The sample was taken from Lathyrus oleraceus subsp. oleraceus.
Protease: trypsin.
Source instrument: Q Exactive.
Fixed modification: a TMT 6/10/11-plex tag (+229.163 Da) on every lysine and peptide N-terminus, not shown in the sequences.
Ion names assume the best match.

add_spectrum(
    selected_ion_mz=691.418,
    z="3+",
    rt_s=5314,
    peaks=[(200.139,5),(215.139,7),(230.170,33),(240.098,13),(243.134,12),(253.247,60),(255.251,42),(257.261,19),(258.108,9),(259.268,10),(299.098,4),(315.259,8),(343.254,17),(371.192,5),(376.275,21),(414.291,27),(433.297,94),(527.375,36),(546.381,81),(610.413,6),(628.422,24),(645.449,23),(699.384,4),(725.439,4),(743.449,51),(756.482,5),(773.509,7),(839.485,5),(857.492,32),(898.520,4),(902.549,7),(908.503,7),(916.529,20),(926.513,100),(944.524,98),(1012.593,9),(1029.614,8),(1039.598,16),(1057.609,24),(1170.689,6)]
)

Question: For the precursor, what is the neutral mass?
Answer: Multiplying (m/z − 1.00728) by 3 gives a neutral mass of 2071.232 Da.

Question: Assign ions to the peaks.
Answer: 215.139 is int(LT), 230.170 is cleaved tag, 240.098 is int(EQ-H2O), 243.134 is int(IE), 258.108 is int(EQ), 315.259 is a1, 343.254 is b1, 371.192 is int(IEQ), 376.275 is y1, 414.291 is b2, 433.297 is y2, 527.375 is b3, 546.381 is y3, 610.413 is b4-H2O, 628.422 is b4, 645.449 is y4, 725.439 is b5-H2O, 743.449 is b5, 756.482 is y5-NH3, 773.509 is y5, 839.485 is b6-H2O, 857.492 is b6, 902.549 is y6, 916.529 is a7, 926.513 is b7-H2O, 944.524 is b7, 1029.614 is a8, 1039.598 is b8-H2O, 1057.609 is b8, 1170.689 is b9

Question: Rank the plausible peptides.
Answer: {"IALTDNSIIEQVLGK": "99%"}